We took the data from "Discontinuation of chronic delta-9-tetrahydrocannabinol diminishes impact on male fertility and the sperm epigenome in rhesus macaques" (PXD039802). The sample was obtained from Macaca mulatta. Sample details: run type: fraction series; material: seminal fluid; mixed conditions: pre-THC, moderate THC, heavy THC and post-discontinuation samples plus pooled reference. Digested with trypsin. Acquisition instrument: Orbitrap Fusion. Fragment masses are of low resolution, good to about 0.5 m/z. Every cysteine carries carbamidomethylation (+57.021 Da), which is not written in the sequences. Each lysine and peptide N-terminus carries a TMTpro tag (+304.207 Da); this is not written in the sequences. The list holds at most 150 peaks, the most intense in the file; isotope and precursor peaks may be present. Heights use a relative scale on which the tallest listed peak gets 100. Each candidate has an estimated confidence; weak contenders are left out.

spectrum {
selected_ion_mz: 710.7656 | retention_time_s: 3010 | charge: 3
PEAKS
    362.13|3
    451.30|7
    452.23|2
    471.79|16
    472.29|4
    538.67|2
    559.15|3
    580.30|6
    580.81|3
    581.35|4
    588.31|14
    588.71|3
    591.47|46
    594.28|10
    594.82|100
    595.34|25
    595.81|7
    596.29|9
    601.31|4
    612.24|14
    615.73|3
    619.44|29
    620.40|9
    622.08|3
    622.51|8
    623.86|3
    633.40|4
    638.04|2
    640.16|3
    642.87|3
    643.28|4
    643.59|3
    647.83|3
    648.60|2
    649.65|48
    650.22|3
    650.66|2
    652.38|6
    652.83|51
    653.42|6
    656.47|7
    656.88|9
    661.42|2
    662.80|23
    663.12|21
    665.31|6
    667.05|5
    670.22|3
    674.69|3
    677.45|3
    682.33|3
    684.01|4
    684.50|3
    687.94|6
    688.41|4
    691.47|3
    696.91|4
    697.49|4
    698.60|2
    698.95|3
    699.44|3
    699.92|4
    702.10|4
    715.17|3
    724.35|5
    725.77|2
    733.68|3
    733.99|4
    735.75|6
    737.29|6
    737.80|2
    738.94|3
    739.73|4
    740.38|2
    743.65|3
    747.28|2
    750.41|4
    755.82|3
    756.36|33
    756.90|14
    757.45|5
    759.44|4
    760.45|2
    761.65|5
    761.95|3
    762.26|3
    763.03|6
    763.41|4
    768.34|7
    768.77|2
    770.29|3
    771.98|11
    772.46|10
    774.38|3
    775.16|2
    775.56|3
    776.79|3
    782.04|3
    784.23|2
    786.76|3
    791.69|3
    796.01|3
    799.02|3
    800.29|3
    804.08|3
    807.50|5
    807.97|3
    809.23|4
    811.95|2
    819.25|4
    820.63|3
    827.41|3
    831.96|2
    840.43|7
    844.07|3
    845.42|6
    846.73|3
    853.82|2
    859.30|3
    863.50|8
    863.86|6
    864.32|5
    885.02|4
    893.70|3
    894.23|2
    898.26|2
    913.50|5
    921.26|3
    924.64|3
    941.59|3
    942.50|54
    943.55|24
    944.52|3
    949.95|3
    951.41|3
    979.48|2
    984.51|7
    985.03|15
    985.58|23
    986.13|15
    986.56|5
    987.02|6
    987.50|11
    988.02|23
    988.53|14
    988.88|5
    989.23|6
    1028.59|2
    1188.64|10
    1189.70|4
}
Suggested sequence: GPEPAKPPEPAK
Estimated confidence: 0.99
PTMs: only the fixed ones
Elemental formula: C79[13C]21H163N17[15N]6O26
Monoisotopic mass: 2129.2666 Da
Explained intensity: 27%
Source protein: CKLF like MARVEL transmembrane domain containing 2 (CMTM2, F6RFF0)
Location: 212-223
Measured neutral mass: 2129.275 Da
Order not fixed by the main ion series: G1-E3, P4-K6, P8-E9, P10-A11
Peak assignments:
594.82	b6++
942.50	y6
619.44	y3
943.55	y6 isotope
471.79	y6++
588.31	b3
756.90	b9++
771.98	y9++
1188.64	b6
620.40	y3 isotope
451.30	y1
845.42	y5
1189.70	b6 isotope
452.23	y1 isotope